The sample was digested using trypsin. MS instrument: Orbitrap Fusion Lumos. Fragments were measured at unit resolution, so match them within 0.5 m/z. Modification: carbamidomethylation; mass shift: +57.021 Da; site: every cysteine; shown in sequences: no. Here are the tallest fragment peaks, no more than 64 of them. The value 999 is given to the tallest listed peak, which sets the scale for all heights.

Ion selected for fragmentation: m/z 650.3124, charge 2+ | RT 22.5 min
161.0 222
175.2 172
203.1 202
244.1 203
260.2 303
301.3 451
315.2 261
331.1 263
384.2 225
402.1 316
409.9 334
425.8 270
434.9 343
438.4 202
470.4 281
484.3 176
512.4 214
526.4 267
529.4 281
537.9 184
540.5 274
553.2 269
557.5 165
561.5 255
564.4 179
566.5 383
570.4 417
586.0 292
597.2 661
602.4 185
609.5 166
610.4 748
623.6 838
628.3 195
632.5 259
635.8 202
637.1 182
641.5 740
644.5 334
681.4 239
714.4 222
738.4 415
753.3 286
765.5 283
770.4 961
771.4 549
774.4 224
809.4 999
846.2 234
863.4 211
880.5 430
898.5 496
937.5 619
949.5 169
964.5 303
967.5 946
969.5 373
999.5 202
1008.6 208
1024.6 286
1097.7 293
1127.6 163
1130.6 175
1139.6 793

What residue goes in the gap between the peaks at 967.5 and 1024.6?
The two peaks differ by 57.1; this matches glycine (G), residue mass 57.0.

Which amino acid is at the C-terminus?
Residue: alanine (A).

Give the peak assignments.
  161.0 y2+ +AA
  529.4 y6+
  770.4 y9+ +PSG
  898.5 y10+ +K
  969.5 y11+ +A
  1097.7 y13+ +GA
  203.1 b2+ +SD
  260.2 b3+ +G
  331.1 b4+ +A
  402.1 b5+ +A
  714.4 b8+ +KPS
  434.9 b10++ +GP
  967.5 b11+ +V
  484.3 b11++
  1024.6 b12+ +G
  1139.6 b13+ +D
  570.4 b13++
  315.2 y4-H2O+
  384.2 b5-H2O+
  753.3 b9-H2O+
  949.5 b11-H2O+
  175.2 a2+
  641.5 prec-H2O++

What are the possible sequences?
SDGAAKPSGPVGDAA
Confidence: confident, 99%

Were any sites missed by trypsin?
The peptide contains none.

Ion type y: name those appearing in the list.
y2, y6, y9, y10, y11 and y13.